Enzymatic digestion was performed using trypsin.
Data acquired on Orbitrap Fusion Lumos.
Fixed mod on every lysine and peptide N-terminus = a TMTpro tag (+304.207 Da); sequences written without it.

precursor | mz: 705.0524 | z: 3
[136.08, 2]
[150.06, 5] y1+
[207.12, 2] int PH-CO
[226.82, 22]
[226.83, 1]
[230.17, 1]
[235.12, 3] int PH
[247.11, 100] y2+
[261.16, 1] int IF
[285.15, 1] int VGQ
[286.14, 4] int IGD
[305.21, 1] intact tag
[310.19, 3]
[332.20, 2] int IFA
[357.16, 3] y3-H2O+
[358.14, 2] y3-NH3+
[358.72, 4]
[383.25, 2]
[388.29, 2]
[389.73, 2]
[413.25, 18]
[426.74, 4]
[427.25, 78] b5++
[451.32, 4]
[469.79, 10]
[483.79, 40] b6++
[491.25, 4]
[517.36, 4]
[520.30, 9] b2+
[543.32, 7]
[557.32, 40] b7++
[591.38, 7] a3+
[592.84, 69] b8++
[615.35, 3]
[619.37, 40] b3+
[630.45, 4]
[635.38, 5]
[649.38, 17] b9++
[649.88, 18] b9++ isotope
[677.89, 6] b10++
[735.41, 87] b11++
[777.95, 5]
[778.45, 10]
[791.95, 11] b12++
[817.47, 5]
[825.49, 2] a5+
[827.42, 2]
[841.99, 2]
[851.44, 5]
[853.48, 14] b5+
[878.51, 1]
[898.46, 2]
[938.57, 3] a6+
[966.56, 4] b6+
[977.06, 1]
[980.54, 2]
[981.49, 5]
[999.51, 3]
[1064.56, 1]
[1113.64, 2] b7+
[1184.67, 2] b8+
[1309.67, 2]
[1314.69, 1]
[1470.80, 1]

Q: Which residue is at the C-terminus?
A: Methionine, i.e. M.

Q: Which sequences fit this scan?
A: TNVPHIFAIGDIVGQPM, probability 0.99

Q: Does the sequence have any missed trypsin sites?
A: No missed sites.

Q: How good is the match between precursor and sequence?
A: Calc. m/z 705.0527, error -0.4 ppm.

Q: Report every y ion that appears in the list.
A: y1 and y2.